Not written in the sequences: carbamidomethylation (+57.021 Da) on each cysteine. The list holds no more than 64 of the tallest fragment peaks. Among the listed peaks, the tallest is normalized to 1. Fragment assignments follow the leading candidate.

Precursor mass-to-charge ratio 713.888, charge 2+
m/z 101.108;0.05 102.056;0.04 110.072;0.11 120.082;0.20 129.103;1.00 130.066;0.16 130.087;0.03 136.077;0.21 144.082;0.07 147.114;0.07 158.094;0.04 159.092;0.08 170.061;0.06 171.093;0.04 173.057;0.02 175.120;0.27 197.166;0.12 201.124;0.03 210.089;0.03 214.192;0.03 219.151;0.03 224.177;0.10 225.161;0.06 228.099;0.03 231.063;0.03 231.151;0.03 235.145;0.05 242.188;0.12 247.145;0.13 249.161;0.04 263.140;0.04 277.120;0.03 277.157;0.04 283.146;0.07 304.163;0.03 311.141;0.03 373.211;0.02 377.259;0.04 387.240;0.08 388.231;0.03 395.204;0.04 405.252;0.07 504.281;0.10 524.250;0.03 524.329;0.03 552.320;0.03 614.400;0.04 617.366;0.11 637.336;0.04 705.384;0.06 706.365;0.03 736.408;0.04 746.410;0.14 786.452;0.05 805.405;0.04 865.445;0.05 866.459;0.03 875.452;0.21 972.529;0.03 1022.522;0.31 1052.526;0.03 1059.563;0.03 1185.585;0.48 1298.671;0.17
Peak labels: 101.11 = a1, 102.06 = Imm-E, 120.08 = Imm-F, 136.08 = Imm-Y, 158.09 = y1-17, 175.12 = y1, 201.12 = LS internal, 214.19 = a2, 224.18 = b2-18, 225.16 = b2-17, 242.19 = b2, 249.16 = LY-28 internal, 277.12 = FE internal, 277.16 = LY internal, 283.15 = YF-28 internal, 304.16 = y2, 311.14 = YF internal, 377.26 = a3, 387.24 = b3-18, 405.25 = b3, 504.28 = y4, 524.33 = a4, 552.32 = b4, 617.37 = y5, 746.41 = y6, 875.45 = y7, 1022.52 = y8, 1185.59 = y9, 1298.67 = y10
Likeliest peptide: KLYFEELSLER
Match probability: 0.99
Mods: none
Theoretical neutral mass: 1425.7504 Da
Intensity explained: 54%
Protein's organism: Homo sapiens
Order not fixed by the main ion series: S8-L9
Probable co-eluting peptide: DGSTAVHFEHSWGDGVAVLR (3+, m/z 714.02): 173.06 = b2, 614.40 = y6, 786.45 = y8, 972.53 = y9, 1059.56 = y10

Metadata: The sample was taken from Homo sapiens. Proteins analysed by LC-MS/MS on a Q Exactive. Fragmentation was done with HCD.